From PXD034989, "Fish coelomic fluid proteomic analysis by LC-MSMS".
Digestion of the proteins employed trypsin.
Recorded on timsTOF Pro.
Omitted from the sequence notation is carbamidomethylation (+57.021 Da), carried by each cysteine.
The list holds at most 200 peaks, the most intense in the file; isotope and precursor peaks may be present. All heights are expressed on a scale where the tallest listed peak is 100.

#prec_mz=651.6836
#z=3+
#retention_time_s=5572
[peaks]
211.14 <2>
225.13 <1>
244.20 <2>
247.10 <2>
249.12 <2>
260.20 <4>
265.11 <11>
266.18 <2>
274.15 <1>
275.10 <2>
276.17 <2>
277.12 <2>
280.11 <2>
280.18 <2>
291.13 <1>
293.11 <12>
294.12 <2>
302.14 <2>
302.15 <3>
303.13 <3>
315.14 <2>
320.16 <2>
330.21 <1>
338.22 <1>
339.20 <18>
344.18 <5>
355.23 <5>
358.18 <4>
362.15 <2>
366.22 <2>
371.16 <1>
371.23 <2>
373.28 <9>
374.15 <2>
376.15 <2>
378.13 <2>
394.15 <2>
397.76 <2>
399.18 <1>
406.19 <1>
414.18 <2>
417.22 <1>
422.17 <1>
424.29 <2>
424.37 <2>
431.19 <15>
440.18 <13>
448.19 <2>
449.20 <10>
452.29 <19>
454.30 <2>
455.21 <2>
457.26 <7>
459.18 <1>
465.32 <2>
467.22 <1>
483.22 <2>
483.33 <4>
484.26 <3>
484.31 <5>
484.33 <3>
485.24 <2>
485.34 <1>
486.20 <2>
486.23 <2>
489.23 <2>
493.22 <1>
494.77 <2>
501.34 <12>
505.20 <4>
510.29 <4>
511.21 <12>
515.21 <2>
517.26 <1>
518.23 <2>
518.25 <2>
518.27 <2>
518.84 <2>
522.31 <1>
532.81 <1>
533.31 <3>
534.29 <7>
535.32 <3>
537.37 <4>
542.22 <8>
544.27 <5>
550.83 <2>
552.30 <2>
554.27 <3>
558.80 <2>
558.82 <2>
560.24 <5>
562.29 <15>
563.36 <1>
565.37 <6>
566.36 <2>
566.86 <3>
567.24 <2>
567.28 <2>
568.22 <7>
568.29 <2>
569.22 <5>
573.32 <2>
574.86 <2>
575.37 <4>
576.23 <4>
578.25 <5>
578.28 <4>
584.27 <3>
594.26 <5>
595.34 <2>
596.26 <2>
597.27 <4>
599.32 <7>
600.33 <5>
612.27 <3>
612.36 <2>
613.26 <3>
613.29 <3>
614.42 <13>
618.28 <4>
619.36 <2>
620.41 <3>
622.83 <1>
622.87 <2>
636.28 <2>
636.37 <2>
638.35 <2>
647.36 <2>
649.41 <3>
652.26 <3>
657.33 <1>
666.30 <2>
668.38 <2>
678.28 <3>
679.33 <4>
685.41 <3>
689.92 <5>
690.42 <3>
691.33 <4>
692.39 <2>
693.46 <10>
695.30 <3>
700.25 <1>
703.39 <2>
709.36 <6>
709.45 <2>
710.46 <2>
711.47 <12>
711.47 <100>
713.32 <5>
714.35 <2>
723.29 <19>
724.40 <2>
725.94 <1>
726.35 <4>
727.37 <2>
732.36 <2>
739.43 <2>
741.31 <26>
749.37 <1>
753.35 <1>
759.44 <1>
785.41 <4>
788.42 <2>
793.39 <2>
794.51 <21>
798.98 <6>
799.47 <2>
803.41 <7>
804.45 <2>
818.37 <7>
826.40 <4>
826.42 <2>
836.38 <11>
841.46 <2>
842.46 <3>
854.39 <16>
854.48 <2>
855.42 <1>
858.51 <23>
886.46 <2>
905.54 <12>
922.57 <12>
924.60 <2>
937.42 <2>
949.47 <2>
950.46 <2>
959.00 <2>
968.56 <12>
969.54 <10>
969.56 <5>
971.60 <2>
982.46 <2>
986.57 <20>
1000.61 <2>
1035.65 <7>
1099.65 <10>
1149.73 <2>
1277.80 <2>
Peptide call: YEFATEILQM(ox)PIQLLK [secure]
PTMs: oxidation on M10; Elemental formula: C91H145N19O26S; Calculated monoisotopic mass: 1952.0329 Da; Share of listed intensity explained: 51%; Cleavages seen: 13 of 15; Measured neutral mass: 1952.029 Da
Annotation:
- 260.20: y(2)+
- 373.28: y(3)+
- 501.34: y(4)+
- 614.42: y(5)+
- 711.47: y(6)+
- 858.51: y(7)+
- 986.57: y(8)+
- 1099.65: y(9)+
- 293.11: b(2)+
- 440.18: b(3)+
- 511.21: b(4)+
- 612.27: b(5)+
- 741.31: b(6)+
- 854.39: b(7)+
- 483.33: y(4)-H2O+
- 484.31: y(4)-NH3+
- 794.51: y(7)-CH4SO+
- 922.57: y(8)-CH4SO+
- 969.54: y(8)-NH3+
- 1035.65: y(9)-CH4SO+
- 275.10: b(2)-H2O+
- 422.17: b(3)-H2O+
- 594.26: b(5)-H2O+
- 723.29: b(6)-H2O+
- 836.38: b(7)-H2O+
- 949.47: b(8)-H2O+
- 265.11: a(2)+
- 483.22: a(4)+
- 584.27: a(5)+
- 826.40: a(7)+
- 211.14: internal-PI
- 249.12: internal-EF-CO
- 277.12: internal-EF
- 339.20: internal-PIQ
- 355.23: internal-ILQ
- 358.18: internal-M(ox)PI
- 449.20: internal-EFAT
- 452.29: internal-PIQL
- 457.26: internal-TEIL
- 486.23: internal-LQM(ox)P
- 565.37: internal-PIQLL
- 484.33: y(4)-H2O+ isotope
- 485.34: y(4)-H2O+ 2nd isotope